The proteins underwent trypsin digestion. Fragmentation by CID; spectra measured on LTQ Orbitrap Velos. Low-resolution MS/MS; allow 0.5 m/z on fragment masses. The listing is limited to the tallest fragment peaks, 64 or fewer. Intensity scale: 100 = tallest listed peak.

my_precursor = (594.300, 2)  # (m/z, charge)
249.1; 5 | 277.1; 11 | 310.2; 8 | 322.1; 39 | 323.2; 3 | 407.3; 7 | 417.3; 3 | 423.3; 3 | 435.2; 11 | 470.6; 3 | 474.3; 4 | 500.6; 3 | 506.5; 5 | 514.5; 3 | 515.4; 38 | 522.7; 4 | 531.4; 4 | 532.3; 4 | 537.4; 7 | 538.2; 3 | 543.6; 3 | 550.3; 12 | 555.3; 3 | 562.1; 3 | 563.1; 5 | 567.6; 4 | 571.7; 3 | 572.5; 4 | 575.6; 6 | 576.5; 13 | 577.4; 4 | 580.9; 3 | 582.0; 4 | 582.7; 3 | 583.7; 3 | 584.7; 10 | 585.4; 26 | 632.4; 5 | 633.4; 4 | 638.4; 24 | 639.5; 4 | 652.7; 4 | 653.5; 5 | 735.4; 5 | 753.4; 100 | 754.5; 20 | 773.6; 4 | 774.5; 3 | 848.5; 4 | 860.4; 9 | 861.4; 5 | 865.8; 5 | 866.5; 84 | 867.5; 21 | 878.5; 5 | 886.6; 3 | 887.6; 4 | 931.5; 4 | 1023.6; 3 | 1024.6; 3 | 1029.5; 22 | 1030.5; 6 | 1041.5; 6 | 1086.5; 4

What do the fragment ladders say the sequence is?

For the precursor at m/z 594.300 in charge state 2+, the neutral mass is 1186.585 Da.

y ladder (C-terminus first), start = water + proton (19.018):
y2 310.2: +291.2 = a gap that fits K/Q + Y (order open)
y3 423.3: +113.1 = L/I
y4 537.4: +114.1 = N
y5 638.4: +101.0 = T
y6 753.4: +115.0 = D
y7 866.5: +113.1 = L/I
y8 1029.5: +163.0 = Y
y9 1086.5: +57.0 = G
Gap from the last y ion to MH+: 101.1 = T

For the b series, read from the N-terminus and start from a proton (1.007):
b(n) 322.1: +321.1 = a gap that this step does not resolve
b(n) 435.2: +113.1 = L/I
b(n) 550.3: +115.1 = D
b(n) 878.5: +328.2 = a gap that this step does not resolve
b(n) 1041.5: +163.0 = Y
From the last b ion to the whole peptide (MH+, less water): 128.1 = K/Q

The peptide comes out as TGYLDTNLYK, calculated mass 1186.587 Da. The mass differences alone cannot distinguish L from I or K from Q.

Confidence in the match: confident
Peak identities: 310.2: y2 +YK, 423.3: y3 +L, 537.4: y4 +N, 638.4: y5 +T, 753.4: y6 +D, 866.5: y7 +L, 1029.5: y8 +Y, 515.4: y8^2+, 1086.5: y9 +G, 322.1: b3 +TGY, 435.2: b4 +L, 550.3: b5 +D, 878.5: b8 +TNL, 1041.5: b9 +Y, 735.4: y6-18, 848.5: y7-18, 532.3: b5-18, 860.4: b8-18, 407.3: a4, 585.4: prec-18^2+, 538.2: y4 M+1, 639.5: y5 M+1, 754.5: y6 M+1, 867.5: y7 M+1, 1030.5: y8 M+1